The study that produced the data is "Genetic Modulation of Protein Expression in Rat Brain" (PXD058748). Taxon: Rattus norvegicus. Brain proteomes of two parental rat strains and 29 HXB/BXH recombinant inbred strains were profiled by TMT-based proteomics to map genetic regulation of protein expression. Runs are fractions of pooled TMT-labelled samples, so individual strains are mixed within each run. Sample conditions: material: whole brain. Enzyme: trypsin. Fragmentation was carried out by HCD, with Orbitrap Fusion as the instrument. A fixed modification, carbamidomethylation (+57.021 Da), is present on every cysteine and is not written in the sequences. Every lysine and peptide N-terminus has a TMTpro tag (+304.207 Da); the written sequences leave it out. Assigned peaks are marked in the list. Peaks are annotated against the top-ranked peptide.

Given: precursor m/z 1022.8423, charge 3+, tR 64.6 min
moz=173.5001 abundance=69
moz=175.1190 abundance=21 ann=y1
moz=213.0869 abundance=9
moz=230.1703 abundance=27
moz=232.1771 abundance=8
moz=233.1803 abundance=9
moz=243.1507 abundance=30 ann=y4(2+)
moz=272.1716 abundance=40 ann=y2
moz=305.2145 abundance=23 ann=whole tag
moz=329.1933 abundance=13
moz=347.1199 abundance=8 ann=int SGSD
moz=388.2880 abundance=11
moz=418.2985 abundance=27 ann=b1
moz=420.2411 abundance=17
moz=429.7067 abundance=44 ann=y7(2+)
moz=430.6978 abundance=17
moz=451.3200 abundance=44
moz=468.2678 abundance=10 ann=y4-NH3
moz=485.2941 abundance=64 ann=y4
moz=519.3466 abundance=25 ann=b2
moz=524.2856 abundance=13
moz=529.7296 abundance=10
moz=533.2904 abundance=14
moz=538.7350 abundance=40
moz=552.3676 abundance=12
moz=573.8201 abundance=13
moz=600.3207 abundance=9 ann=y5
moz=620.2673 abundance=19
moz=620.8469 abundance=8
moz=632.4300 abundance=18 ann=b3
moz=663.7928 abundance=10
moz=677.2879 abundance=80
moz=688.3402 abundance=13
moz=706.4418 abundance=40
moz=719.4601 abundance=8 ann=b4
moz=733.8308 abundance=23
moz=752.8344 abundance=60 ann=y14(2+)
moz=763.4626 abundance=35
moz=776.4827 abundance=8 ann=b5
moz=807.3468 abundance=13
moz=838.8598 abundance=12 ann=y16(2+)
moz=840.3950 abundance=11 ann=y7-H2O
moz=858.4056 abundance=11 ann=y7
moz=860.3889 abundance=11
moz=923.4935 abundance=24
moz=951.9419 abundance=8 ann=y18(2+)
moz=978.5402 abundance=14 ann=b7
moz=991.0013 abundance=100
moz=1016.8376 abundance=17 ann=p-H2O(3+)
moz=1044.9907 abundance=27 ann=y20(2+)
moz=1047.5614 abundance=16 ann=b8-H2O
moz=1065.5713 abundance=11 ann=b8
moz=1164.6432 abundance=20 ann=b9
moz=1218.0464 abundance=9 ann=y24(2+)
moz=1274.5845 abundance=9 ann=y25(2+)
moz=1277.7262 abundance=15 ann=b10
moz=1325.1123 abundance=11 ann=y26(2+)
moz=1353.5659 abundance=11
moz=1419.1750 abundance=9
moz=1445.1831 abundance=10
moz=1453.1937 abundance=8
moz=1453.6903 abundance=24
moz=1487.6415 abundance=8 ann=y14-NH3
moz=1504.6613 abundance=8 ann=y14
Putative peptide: LTLSGSDSVILGDTTNGASDEEDGRPR 99%
Modifications: only the fixed ones | Molecular formula: C119[13C]7H209N35[15N]2O51 | Monoisotopic mass: 3065.5074 Da | Precursor mass error: -0.7 ppm | Intensity explained: 44% | Cleavages seen: 16 of 26 | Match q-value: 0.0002 | Species: Rattus norvegicus | Residues the ladder does not order: S6-D7, G12-D13, T14-D20, G24-R25
Apparently also in the isolation window: DMHGDSEYNIM[+15.9949]FGPDICGPGTK, charge 3, m/z 1022.48; its peaks: 451.3200 y1, 552.3676 y2, 688.3402 b3, 706.4418 y4, 763.4626 y5, 860.3889 b5, 923.4935 y6, 1353.5659 b9